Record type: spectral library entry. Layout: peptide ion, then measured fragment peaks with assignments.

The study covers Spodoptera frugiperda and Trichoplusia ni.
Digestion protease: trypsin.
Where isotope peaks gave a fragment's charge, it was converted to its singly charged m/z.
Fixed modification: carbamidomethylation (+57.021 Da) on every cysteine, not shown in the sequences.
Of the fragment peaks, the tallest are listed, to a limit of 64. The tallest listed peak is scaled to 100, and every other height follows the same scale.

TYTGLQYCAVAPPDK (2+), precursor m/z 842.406
136.0757|5% (imm Y)
144.1129|2%
192.4339|3%
216.6378|3%
237.1238|34% (a2)
265.1190|17% (b2)
297.1579|4%
323.7075|3%
328.1510|14%
359.1942|14% (y3)
406.1729|5%
438.2354|5% (y4-H2O)
456.2453|100% (y4)
527.2837|14% (y5)
589.3093|11%
676.3419|11%
697.3848|3% (y7)
789.4307|5%
857.4177|4% (y8)
860.4532|3%
947.4698|4%
1020.4822|17% (y9)
1061.5430|6%
1148.5391|11% (y10)
1318.6688|4% (y12)
1419.7064|4% (y13)
Certainty: firm

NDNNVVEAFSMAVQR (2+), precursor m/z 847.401
174.6219|2%
175.1188|3% (y1)
175.2331|2%
230.0774|10% (b2)
303.1775|3% (y2)
318.1770|3%
344.1242|8% (b3)
402.2476|3% (y3)
421.4127|2%
430.1676|3% (a4)
441.1402|5% (b4-NH3)
458.1660|11% (b4)
523.1886|2%
540.2063|4% (b5-NH3)
557.2333|14% (b5)
605.7830|3%
611.9332|3%
691.3578|10% (y6)
838.4250|19% (y7)
909.4608|29% (y8)
1020.5192|3%
1038.5052|63% (y9)
1137.5750|100% (y10)
1147.5585|8%
1228.0193|3%
1236.6401|9% (y11)
1350.6963|4% (y12)
Certainty: firm

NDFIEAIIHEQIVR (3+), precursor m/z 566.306
120.0810|21% (imm F)
133.0860|2%
143.0450|2%
175.1186|11% (y1)
183.1493|3%
184.0714|9%
185.0553|6%
201.0870|6% (int. EA)
202.0822|13% (a2)
203.1029|2%
211.1449|3%
213.0496|2% (b2-NH3)
215.1395|2% (int. IE-CO)
230.0777|27% (b2)
231.0984|2%
233.1654|12% (int. FI-CO)
235.1075|4%
243.1336|7% (int. IE)
248.1790|2%
261.1591|2% (int. FI)
268.3145|2%
273.0861|2%
314.1710|19% (int. IEA)
318.1068|3%
343.0910|2%
357.2495|2%
358.1734|2%
359.1328|2% (b3-H2O)
360.1183|2% (b3-NH3)
376.1864|2% (int. DFI)
377.1439|20% (b3)
390.2068|2%
402.2141|2%
427.2566|3% (int. IEAI)
430.9267|2%
449.1964|2%
453.7153|6%
454.2234|2%
461.2389|6% (int. FIEA)
504.3033|6% (y8^2+)
515.3308|7% (y4)
515.7809|2%
531.9510|3%
549.2865|8%
644.3730|27% (y5)
781.4319|100% (y6)
792.4412|3%
796.9248|2%
797.9363|3%
804.4982|2%
819.4148|3%
820.4155|6%
894.5166|67% (y7)
903.5703|6%
906.4230|3%
933.4929|2%
1007.6020|19% (y8)
1034.5576|2%
1078.6359|44% (y9)
1189.6750|25% (y10-H2O)
1207.6819|48% (y10)
1207.6978|11%
1320.7720|30% (y11)
1467.8337|17% (y12)
Certainty: firm

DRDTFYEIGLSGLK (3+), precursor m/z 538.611
120.0809|9% (imm F)
129.1025|12% (y1-H2O)
136.0759|39% (imm Y)
147.1131|6% (y1)
149.0440|5%
157.0974|10%
171.1124|2% (int. IG)
175.1196|7%
197.1283|2%
217.0818|2% (int. DT)
221.0839|2%
223.0613|1%
226.1186|1%
228.1345|9%
233.1273|5%
261.1225|2%
265.1183|2% (int. YE-CO)
271.1388|3%
281.0502|10%
283.0493|9%
293.1129|5% (int. YE)
299.0603|28%
301.0592|25%
304.1443|4%
305.1595|5%
315.1667|4% (int. GLSG)
317.2186|5% (y3)
322.1874|15%
344.2240|3% (y7^2+)
361.0256|4%
385.6774|2%
387.2704|3%
400.2572|6%
404.2501|16% (y4)
415.0376|3%
416.0368|3%
417.0348|25%
428.2500|2%
450.1986|2%
458.3077|4%
488.2130|10% (b4)
505.1059|14%
517.3351|7% (y5)
521.2376|2%
545.3408|17%
574.3566|77% (y6)
591.2542|8%
607.2838|10% (a5)
635.2788|54% (b5)
687.4399|40% (y7)
708.4016|15%
770.3453|8% (a6)
798.3404|34% (b6)
798.4781|7% (y8-H2O)
805.4572|100%
816.4815|18% (y8)
874.4813|1%
885.4474|4%
899.3889|13% (a7)
919.5027|12%
927.3851|74% (b7)
930.4635|3%
979.5422|4% (y9)
1097.4932|3% (b9)
Certainty: firm

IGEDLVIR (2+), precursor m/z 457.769
120.0804|2%
129.1023|1%
143.1175|3% (a2)
147.1128|1%
157.1336|1%
171.1131|8% (b2)
175.1192|9% (y1)
187.0709|1% (int. GE)
271.1767|2% (y2-NH3)
283.1414|1%
288.2019|5% (y2)
302.0990|1% (int. GED)
344.1319|1%
387.2719|5% (y3)
415.1827|3% (b4)
429.2151|1%
430.2058|1%
500.3557|15% (y4)
514.2506|1%
563.2876|1%
615.3834|19% (y5)
729.3809|2%
744.4285|21% (y6)
783.4328|3% (y7-H2O)
801.4479|100% (y7)
874.4073|1%
Certainty: firm